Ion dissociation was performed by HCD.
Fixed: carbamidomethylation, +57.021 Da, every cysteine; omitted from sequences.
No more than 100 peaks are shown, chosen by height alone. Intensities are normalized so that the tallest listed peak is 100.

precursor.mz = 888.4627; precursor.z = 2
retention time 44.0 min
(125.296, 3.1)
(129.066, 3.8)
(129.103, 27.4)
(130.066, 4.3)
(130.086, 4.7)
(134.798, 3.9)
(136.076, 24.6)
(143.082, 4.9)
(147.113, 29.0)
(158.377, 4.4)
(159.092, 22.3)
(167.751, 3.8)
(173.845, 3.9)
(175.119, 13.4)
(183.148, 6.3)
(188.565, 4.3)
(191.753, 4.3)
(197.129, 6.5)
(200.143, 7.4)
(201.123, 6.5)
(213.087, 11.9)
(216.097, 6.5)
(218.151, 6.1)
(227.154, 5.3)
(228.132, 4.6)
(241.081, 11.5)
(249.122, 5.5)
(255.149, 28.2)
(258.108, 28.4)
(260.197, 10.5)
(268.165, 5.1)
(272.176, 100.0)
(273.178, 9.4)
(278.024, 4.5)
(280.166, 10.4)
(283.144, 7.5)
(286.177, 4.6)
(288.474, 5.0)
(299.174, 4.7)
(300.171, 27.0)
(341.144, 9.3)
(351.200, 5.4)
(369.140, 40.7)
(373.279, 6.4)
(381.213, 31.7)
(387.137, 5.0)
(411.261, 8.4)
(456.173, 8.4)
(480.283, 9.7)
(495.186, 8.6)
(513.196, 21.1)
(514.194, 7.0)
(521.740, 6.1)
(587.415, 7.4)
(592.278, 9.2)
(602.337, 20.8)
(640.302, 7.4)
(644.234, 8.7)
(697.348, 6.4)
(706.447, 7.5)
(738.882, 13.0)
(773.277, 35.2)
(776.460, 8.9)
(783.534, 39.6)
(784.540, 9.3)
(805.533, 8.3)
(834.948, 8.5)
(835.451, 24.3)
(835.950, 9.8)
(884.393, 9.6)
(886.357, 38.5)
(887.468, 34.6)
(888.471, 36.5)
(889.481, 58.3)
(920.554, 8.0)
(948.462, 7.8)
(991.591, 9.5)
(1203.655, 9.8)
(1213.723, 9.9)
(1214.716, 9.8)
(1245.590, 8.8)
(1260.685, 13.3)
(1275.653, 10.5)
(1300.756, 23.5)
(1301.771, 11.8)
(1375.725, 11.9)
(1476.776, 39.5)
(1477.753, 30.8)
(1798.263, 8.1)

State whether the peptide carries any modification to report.
Reportable modification: yes; deamidation on N4.

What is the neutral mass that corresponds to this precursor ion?
Neutral mass: 1774.911 Da; formula: (m/z − 1.00728) × 2.

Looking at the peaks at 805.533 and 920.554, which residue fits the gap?
Here the gap is 115.021, a match for aspartate (D) with its residue mass of 115.027.

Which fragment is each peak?
129.103 y1-H2O | 130.086 y1-NH3 | 136.076 Imm-Y | 147.113 y1 | 159.092 Imm-W | 201.123 y2-NH3 | 218.151 y2 | 272.176 a2 | 273.178 a2 M+1 | 300.171 b2 | 341.144 internal GPDA | 381.213 y3 | 480.283 y4 | 602.337 y11++ | 706.447 y6 | 738.882 y14++ | 805.533 y7 | 888.471 parent++ | 920.554 y8 | 991.591 y9 | 1203.655 y11 | 1260.685 y12 | 1375.725 y13 | 1476.776 y14

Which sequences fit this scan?
WITN(deam)GPDADVLIVYAK
Assignment confidence: very strong, 99%
Competing matches: nothing close